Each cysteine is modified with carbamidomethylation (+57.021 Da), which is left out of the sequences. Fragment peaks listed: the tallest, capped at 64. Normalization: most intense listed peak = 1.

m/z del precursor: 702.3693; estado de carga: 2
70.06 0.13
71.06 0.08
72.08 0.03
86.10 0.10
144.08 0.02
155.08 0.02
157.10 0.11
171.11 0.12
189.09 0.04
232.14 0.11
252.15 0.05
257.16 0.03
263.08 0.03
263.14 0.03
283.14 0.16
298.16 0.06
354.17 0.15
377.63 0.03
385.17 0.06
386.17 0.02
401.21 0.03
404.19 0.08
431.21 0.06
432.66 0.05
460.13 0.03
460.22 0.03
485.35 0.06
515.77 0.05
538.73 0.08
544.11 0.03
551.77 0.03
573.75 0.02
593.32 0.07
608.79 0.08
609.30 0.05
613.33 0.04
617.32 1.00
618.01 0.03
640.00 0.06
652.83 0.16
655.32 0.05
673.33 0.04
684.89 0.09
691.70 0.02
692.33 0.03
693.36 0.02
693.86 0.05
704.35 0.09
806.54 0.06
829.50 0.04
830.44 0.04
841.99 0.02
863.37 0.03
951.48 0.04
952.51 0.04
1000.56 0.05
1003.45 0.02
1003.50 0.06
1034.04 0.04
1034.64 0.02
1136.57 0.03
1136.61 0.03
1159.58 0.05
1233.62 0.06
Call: VAPGQFLSTVGN[Deamidated]GR, 55%
Precursor neutral mass: 1402.724 Da
What each peak is: 232.14 -> y2, 404.19 -> y4, 951.48 -> y9, 1136.57 -> y11, 1233.62 -> y12, 617.32 -> y12^2+, 652.83 -> y13^2+, 171.11 -> b2, 1000.56 -> b10, 673.33 -> y7-H2O, 693.36 -> precursor-H2O^2+, 693.86 -> precursor-NH3^2+, 155.08 -> int PG, 157.10 -> int VG, 283.14 -> int PGQ, 70.06 -> immonium P, 72.08 -> immonium V, 86.10 -> immonium L/I

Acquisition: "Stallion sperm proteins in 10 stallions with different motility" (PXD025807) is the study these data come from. Sample from Equus caballus. The sample: material: spermatozoa; method: reversed-phase UHPLC, positive ESI, Q-TOF, auto MS/MS, label-free. Digestion protease: trypsin. How were the ions fragmented? By CID.